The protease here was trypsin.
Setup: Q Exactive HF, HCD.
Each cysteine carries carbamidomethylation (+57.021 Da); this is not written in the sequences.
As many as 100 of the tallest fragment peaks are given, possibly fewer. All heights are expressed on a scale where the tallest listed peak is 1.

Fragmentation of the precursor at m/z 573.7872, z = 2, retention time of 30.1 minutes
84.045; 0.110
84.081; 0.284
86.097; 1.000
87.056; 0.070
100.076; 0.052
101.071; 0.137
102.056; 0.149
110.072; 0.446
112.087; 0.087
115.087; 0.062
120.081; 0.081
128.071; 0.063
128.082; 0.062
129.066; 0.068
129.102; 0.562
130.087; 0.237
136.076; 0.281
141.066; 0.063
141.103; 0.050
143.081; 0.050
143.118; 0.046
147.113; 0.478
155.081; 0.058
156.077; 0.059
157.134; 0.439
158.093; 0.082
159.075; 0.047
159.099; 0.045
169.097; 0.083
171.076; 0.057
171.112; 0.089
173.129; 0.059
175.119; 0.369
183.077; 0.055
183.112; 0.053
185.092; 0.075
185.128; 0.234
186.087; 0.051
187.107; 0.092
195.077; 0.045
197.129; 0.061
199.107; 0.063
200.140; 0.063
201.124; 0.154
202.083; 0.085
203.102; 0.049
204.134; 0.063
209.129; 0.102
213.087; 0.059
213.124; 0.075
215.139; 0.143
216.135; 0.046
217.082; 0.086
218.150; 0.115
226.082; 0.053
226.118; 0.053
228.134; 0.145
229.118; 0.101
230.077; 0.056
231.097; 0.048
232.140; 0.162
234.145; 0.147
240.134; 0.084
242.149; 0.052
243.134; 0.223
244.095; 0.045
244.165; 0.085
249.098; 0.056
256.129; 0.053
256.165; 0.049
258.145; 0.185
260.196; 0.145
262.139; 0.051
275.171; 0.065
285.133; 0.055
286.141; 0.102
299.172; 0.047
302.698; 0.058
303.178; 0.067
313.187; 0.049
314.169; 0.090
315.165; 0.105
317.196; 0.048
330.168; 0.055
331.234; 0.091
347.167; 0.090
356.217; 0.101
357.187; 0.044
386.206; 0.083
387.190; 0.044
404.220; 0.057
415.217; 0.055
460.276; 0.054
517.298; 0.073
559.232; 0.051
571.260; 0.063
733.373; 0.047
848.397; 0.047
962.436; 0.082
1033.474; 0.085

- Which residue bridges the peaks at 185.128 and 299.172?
  The peaks are 114.044 apart, matching asparagine (N) with residue mass 114.043.

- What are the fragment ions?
  y1: 147.113
y2: 275.171
y4: 517.298
y6: 733.373
y7: 848.397
y8: 962.436
y9: 1033.474
b2: 185.128
b3: 299.172
y1-H2O: 129.102
y1-NH3: 130.087
y2-NH3: 258.145
y3-H2O: 386.206
y3-NH3: 387.190
a2: 157.134
internal-SEI: 330.168
imm. E-H2O: 84.045
imm. K-NH3: 84.081
imm. L/I: 86.097
imm. N: 87.056
imm. Q: 101.071
imm. E: 102.056

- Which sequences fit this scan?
  LANDSEIEQK [99%]

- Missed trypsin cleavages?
  There are none.

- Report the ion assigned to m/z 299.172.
  m/z 299.172 is assigned as b3, that is, the first 3 residues (LAN), charge 1+.